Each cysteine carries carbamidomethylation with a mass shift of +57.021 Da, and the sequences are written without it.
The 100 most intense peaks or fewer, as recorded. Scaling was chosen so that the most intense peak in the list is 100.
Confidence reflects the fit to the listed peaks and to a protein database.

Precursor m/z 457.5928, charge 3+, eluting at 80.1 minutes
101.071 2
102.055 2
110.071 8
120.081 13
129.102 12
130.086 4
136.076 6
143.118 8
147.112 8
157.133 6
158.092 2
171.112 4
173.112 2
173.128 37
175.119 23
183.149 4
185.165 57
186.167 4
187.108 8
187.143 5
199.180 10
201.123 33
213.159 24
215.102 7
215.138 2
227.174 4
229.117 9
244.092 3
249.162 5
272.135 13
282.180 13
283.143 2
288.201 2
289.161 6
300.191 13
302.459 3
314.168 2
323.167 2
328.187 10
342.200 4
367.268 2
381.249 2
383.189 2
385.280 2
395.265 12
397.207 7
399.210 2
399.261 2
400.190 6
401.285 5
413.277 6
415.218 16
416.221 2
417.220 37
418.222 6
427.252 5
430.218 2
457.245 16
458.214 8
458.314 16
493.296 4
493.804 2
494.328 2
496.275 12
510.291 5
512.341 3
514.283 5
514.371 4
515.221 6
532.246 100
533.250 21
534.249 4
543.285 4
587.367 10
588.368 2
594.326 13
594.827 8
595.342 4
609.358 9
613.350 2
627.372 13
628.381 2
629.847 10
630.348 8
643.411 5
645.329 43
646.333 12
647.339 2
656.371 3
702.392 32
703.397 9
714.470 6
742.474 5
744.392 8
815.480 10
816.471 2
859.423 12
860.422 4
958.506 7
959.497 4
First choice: LVSIVDVIDQNR [confident]
Modifications: none
Error: +0.0 ppm
Bonds covered: 10 of 11
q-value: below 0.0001
Source protein: Large ribosomal subunit protein eL14 (A0A7M7QFP8)
Stretches of unproven order: L1-V2
Fragment assignments: 101.071: Imm-Q; 158.092: y1-NH3; 173.128: SI-CO internal; 175.119: y1; 185.165: a2; 186.167: a2 iso1; 187.108: VS internal; 201.123: SI internal; 213.159: b2; 215.102: VD internal; 229.117: ID internal; 244.092: DQ internal; 272.135: y2-NH3; 282.180: b3-H2O; 289.161: y2; 300.191: b3; 314.168: y5-H2O^2; 323.167: y5^2; 328.187: IVD internal; 385.280: a4; 395.265: b4-H2O; 399.210: y3-H2O; 399.261: VSIV internal; 400.190: y3-NH3; 413.277: b4; 415.218: SIVD internal; 416.221: SIVD internal iso1; 417.220: y3; 418.222: y3 iso1; 427.252: IVDV internal; 430.218: y7^2; 494.328: b5-H2O; 512.341: b5; 515.221: y4-NH3; 532.246: y4; 533.250: y4 iso1; 534.249: y4 iso2; 609.358: b6-H2O; 627.372: b6; 628.381: b6 iso1; 645.329: y5; 646.333: y5 iso1; 647.339: y5 iso2; 744.392: y6; 859.423: y7; 860.422: y7 iso1; 958.506: y8

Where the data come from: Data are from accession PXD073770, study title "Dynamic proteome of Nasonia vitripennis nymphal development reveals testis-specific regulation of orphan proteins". Taxonomy: Nasonia vitripennis. The proteins underwent trypsin digestion. Instrument: Q Exactive HF.